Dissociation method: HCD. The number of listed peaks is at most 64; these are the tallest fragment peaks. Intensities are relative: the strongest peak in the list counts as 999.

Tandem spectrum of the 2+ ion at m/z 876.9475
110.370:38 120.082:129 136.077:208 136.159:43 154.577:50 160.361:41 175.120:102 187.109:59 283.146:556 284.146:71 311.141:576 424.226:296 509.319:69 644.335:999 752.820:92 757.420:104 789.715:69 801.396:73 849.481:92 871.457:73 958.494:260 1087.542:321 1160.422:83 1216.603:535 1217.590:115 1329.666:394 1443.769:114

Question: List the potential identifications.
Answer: YFILEESNLPWWR (0.99)

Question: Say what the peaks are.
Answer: {"120.082": "F immonium", "136.077": "Y immonium", "175.120": "y1+", "283.146": "a2+", "311.141": "b2+", "424.226": "b3+", "644.335": "y4+", "757.420": "y5+", "871.457": "y6+", "958.494": "y7+", "1087.542": "y8+", "1329.666": "y10+"}